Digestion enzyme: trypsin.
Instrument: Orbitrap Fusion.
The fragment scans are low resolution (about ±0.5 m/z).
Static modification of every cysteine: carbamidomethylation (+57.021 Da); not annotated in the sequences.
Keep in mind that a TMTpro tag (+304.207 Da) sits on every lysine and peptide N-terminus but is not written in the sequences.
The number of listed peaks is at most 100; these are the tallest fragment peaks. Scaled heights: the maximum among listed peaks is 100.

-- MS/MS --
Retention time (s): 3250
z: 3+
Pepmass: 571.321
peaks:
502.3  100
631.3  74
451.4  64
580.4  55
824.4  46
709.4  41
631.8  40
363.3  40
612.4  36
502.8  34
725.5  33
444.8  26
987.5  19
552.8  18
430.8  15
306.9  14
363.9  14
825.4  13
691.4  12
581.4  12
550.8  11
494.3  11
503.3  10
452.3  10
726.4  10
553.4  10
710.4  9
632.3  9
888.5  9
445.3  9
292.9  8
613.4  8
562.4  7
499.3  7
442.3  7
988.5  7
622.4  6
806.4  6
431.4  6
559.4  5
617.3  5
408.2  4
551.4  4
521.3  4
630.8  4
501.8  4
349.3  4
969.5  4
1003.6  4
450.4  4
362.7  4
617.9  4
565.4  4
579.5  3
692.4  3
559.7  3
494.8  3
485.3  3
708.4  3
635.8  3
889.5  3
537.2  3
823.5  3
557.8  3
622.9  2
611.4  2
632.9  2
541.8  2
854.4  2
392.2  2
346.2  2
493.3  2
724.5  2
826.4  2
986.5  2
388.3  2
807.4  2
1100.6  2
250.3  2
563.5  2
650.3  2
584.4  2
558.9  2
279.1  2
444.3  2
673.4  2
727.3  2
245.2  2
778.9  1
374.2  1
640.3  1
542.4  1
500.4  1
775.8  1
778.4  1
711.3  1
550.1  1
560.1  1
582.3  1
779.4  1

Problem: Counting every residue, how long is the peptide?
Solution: Peptide length = 9 residues.

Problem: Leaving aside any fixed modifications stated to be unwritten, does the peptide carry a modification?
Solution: No, none.

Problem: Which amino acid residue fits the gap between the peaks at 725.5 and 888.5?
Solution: A difference of 163.0 is observed; it matches tyrosine (Y), residue mass 163.1.

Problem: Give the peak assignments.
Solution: 306.9 b3 2+, 363.3 b4 2+, 442.3 b1, 444.8 b5 2+, 451.4 y1, 452.3 y1 isotope, 494.3 y5 2+, 499.3 b2, 500.4 b2 isotope, 502.3 b6 2+, 550.8 y6 2+, 562.4 y2-H2O, 563.5 y2-H2O isotope, 580.4 y2, 581.4 y2 isotope, 612.4 b3, 613.4 b3 isotope, 631.3 b8 2+, 635.8 y8 2+, 691.4 y3-H2O, 709.4 y3, 710.4 y3 isotope, 725.5 b4, 726.4 b4 isotope, 806.4 y4-H2O, 807.4 y4-H2O isotope, 824.4 y4, 825.4 y4 isotope, 888.5 b5, 889.5 b5 isotope, 969.5 y5-H2O, 987.5 y5, 988.5 y5 isotope, 1003.6 b6, 1100.6 y6

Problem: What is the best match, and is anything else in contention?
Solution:
  HGILYDEEK (confident)

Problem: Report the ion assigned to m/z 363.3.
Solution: The ion b4 2+ accounts for m/z 363.3: the first 4 residues (HGIL), charge 2+.

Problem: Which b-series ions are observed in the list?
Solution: b1, b2, b3, b4, b5, b6 and b8.

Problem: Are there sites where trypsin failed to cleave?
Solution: None were missed.